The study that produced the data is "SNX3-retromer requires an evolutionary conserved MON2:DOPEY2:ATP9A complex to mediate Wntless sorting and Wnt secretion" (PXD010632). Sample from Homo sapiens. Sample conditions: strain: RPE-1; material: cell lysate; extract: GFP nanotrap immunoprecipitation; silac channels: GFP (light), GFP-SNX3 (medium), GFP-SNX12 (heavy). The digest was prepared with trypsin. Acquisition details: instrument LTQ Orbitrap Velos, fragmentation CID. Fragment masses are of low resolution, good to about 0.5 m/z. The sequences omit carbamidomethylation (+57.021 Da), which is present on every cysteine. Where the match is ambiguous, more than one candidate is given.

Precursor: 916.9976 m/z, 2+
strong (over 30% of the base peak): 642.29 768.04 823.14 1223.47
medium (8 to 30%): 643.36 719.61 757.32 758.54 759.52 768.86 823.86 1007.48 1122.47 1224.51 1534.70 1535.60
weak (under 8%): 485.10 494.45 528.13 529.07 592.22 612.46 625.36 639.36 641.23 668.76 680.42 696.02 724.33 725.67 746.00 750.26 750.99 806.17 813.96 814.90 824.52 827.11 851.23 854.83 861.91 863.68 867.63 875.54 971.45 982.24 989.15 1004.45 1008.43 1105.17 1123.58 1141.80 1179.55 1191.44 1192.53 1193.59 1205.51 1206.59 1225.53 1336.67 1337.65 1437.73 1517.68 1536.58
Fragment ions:
m/z 642.29: y6
m/z 757.32: y7 +D
m/z 1007.48: y9 +NK[Label:13C(6)15N(2)]
m/z 1122.47: y10 +D
m/z 1223.47: y11 +T
m/z 1336.67: y12 +I
m/z 668.76: y12²⁺
m/z 1437.73: y13 +T
m/z 719.61: y13²⁺
m/z 1534.70: y14 +P
m/z 768.04: y14²⁺
m/z 1191.44: b11
m/z 625.36: y6-NH3
m/z 1205.51: y11-H2O
m/z 1517.68: y14-NH3
m/z 823.14: y15-H2O²⁺
m/z 592.22: b6-H2O
m/z 643.36: y6 isotope
m/z 1008.43: y9 isotope
m/z 1123.58: y10 isotope
m/z 1192.53: b11 isotope
m/z 1224.51: y11 isotope
m/z 1337.65: y12 isotope
m/z 1535.60: y14 isotope
What it could be:
1. VAQPTITDNK[Label:13C(6)15N(2)]DGTVTVR[Label:13C(6)15N(4)], 0.99
Mods: a heavy SILAC label on K10 and a heavy SILAC label on R17
Calculated mass: 1831.9759 Da
Explained intensity: 69%
Cleavages seen: 8 of 16
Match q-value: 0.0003
Protein: Filamin-A (FLNA, P21333)
Location: 1815-1831
Species: Homo sapiens
Measured neutral mass: 1831.981 Da